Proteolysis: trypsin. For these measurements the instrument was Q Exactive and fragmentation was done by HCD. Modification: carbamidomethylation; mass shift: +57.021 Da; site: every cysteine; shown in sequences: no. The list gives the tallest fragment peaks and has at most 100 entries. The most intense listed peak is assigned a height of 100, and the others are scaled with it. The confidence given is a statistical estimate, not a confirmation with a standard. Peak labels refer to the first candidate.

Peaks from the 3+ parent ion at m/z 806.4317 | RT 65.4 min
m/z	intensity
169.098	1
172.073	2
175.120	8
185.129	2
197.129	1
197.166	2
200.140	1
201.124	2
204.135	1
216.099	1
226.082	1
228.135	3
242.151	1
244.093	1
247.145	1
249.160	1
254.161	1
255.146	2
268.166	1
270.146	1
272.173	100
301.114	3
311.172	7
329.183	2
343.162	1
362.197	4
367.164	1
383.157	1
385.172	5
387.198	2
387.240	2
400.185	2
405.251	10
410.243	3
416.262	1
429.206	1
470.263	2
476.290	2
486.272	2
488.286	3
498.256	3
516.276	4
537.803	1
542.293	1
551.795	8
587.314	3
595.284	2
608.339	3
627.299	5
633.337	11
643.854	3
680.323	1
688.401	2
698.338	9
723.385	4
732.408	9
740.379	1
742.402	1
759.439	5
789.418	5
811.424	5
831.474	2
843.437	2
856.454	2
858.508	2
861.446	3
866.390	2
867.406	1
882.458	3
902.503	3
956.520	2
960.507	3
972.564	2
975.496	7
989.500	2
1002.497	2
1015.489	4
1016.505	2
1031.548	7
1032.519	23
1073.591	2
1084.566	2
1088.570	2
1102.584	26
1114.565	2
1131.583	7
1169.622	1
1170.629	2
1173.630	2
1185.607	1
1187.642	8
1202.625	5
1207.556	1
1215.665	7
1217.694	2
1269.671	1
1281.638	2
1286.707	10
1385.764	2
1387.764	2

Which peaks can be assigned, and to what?
175.120 y1; 272.173 y2; 387.198 y3; 486.272 y4; 633.337 y5; 732.408 y6; 861.446 y7; 975.496 y8; 1032.519 y9; 1131.583 y10; 1202.625 y11; 405.251 b3; 789.418 b7; 902.503 b8; 1031.548 b9; 516.276 b9²⁺; 1102.584 b10; 551.795 b10²⁺; 1215.665 b11; 608.339 b11²⁺; 1286.707 b12; 643.854 b12²⁺; 1385.764 b13; 843.437 b16²⁺; 254.161 y2-H2O; 255.146 y2-NH3; 1015.489 y9-NH3; 1114.565 y10-NH3; 1185.607 y11-NH3; 387.240 b3-H2O; 329.183 b6-NH3²⁺; 1084.566 b10-H2O; 1269.671 b12-NH3; 169.098 internal-PA; 172.073 internal-GN; 185.129 internal-AI; 216.099 internal-NE-CO; 226.082 internal-NE-H2O; 228.135 internal-AVG; 244.093 internal-NE; 247.145 internal-VF; 270.146 internal-PAT; 301.114 internal-GNE; 343.162 internal-NEV; 385.172 internal-PATD; 400.185 internal-VGNE; 498.256 internal-PATDI; 627.299 internal-PATDIE

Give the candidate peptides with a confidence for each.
{"KYIPATDIEAIAVGNEVFVDPR": 0.99}

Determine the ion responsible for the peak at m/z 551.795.
m/z 551.795 is assigned as b10²⁺, that is, the first 10 residues (KYIPATDIEA), charge 2+.

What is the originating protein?
glucan endo-1,3-beta-D-glucosidase (Q9FLP4, Arabidopsis thaliana), residues 105 to 126 (not unique: other genes encoding it, 6).